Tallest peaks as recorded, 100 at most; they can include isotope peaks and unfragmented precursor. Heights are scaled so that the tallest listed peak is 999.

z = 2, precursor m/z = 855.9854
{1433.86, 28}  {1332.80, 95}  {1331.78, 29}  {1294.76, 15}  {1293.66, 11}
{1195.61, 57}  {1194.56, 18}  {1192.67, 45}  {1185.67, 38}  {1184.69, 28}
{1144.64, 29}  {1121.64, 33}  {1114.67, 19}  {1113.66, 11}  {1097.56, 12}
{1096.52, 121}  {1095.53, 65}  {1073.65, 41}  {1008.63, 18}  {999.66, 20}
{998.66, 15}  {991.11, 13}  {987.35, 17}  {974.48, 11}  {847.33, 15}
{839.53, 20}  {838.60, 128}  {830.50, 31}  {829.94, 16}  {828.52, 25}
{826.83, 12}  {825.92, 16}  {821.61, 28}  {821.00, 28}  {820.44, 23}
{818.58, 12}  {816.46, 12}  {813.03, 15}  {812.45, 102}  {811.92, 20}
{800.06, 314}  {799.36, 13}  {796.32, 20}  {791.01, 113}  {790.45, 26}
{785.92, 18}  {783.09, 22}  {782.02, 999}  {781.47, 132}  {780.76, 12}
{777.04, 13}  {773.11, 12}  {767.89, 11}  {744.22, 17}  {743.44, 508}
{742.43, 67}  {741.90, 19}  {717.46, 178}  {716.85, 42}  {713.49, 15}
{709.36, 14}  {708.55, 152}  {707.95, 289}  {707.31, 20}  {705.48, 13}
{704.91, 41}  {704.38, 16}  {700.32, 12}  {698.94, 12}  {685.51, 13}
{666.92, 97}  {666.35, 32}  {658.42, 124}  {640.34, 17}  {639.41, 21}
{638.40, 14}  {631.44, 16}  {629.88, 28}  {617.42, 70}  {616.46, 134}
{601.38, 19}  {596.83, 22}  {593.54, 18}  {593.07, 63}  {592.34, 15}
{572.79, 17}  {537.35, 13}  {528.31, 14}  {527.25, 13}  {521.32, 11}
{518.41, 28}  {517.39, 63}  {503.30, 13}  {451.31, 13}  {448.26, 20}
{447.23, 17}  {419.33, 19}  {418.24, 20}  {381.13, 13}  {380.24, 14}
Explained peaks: 517.39 (b2 +[TMTpro]-LV) | 616.46 (b3 +V) | 828.52 (b5 +PD) | 1184.69 (b9) | 1331.78 (b10 +F) | 518.41 (b2 isotope) | 617.42 (b3 isotope)
Sequence: [TMTpro]-LVVPDGLDAFTFL
How sure: fairly confident
Modifications: a TMTpro tag on the N-terminus | Molecular formula: C76[13C]7H128N14[15N]2O22 | Monoisotopic mass: 1709.9565 Da | Precursor mass error: -0.1 ppm | Intensity explained: 7% | Bonds covered: 5 of 12 | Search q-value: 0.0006 | Protein: Phosphoribosylformylglycinamidine synthase subunit PurL (purL, A0A291QBA2) | Location: 669-681 | Measured neutral mass: 1709.956 Da | Order not shown by the fragments: L1-V2, P4-D5, G6-A9, T11-L13

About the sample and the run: Derived from Streptomyces formicae. Conditions of this sample: material: whole-cell biomass; medium: SFM agar; time: 5 days growth. Protein cleavage by trypsin. Instrument: Orbitrap Eclipse, CID. Fragments were measured at unit resolution, so match them within 0.5 m/z.